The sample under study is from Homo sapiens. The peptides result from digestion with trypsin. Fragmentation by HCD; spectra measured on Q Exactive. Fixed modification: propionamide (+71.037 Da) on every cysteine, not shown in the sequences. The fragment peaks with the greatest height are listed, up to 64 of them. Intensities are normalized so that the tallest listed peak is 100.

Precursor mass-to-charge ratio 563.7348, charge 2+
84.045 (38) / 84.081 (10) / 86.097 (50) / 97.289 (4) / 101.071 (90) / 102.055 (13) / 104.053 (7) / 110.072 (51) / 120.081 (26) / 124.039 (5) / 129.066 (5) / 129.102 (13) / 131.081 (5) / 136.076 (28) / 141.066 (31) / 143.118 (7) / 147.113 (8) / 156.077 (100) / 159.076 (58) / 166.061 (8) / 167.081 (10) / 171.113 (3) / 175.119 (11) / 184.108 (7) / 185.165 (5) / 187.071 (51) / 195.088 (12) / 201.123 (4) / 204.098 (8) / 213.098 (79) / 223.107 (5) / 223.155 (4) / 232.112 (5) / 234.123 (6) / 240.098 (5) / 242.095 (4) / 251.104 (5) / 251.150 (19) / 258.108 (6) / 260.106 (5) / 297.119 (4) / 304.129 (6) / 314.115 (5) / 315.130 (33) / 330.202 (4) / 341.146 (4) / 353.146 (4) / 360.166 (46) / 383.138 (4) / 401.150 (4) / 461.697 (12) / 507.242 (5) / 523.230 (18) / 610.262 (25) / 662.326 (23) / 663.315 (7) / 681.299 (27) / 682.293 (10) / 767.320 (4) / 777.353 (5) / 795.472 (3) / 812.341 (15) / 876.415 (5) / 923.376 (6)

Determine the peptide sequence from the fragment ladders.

Precursor (2+) at m/z 563.7348: neutral mass 1125.455 Da.

y-ion series, C-terminus onward, starting at 19.018 (water plus a proton):
y1 156.077: +137.059 = H
y2 213.098: +57.021 = G
y3 360.166: +147.068 = F
y4 523.230: +163.064 = Y
y5 610.262: +87.032 = S
y6 681.299: +71.037 = A
y7 812.341: +131.042 = M
The whole peptide (MH+) lies 314.12 above the last y ion, matching a gap that fits Q + W (order open)

b series read N-terminus first; origin at a proton (1.007):
b 187.071: +186.064 = a gap that fits W, or A + D, or E + G (order open)
b 315.130: +128.059 = Q

The steps fix [186.064]QMASYFGH, where a mass stands for residues that they leave open.

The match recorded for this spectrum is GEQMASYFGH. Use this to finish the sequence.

GE accounts for the 186.064 gap (calc. 186.064).
Calculated mass 1125.455 Da; observed 1125.455 Da.

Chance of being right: 99%
Matched peaks: {"84.045": "immonium E-H2O", "101.071": "immonium Q", "102.055": "immonium E", "104.053": "immonium M", "110.072": "immonium H", "120.081": "immonium F", "136.076": "immonium Y", "156.077": "y1", "159.076": "a2", "187.071": "b2", "195.088": "y2-H2O", "213.098": "y2", "223.107": "int SY-CO", "232.112": "int QM-CO", "240.098": "int EQ-H2O", "251.104": "int SY", "258.108": "int EQ", "260.106": "int QM", "297.119": "b3-H2O", "315.130": "b3", "360.166": "y3", "461.697": "y8-H2O^2", "523.230": "y4", "610.262": "y5", "681.299": "y6", "812.341": "y7", "923.376": "y8-NH3"}